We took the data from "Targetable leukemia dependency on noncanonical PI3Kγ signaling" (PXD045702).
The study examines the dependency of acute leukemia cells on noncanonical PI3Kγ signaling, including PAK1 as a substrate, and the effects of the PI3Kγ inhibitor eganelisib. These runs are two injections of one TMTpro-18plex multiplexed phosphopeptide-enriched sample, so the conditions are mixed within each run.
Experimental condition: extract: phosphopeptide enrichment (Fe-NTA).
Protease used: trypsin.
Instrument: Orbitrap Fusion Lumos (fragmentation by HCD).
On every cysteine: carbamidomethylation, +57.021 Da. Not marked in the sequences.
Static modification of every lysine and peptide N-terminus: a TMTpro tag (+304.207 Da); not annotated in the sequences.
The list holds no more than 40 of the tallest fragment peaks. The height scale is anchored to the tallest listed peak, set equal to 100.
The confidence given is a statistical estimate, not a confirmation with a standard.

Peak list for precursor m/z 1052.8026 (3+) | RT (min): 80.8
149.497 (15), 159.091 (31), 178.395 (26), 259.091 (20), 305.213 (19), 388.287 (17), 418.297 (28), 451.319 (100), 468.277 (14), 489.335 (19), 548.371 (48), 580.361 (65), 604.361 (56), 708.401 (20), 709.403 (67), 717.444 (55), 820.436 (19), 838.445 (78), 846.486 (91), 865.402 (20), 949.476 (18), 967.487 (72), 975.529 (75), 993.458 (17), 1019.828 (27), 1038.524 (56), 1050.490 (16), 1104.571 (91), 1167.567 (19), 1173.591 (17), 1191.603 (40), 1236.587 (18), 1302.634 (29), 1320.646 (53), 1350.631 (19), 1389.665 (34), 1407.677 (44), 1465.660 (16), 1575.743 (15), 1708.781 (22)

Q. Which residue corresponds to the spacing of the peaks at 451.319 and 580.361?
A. For a gap of 129.042, the match is glutamate (E), with residue mass 129.043.

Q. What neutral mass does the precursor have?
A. With 1.00728 as the proton mass, (m/z − 1.00728) × 3 = 3155.386 Da.

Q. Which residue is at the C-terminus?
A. Residue: lysine (K).

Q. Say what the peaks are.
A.
y1 +K 451.319
y2 +E 580.361
y3 +E 709.403
y4 +E 838.445
y5 +E 967.487
y6 +A 1038.524
y7 +E 1167.567
b1 +L 418.297
b2 +A 489.335
b3 +D 604.361
b4 +L 717.444
b5 +E 846.486
b6 +E 975.529
b7 +E 1104.571
b8 +S 1191.603
b9 +E 1320.646
b10 +S 1407.677
b12 +WD 1708.781
y4-H2O 820.436
y5-H2O 949.476
y8-H3PO4 1236.587
y9-H3PO4 1350.631
y10-H3PO4 1465.660
b8-H2O 1173.591
b9-H2O 1302.634
b10-H2O 1389.665
b11-H2O 1575.743
internal EE 259.091
W immonium 159.091
tag ion 305.213

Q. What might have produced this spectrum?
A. LADLEEESESWDNS[Phospho]EAEEEEK, 99%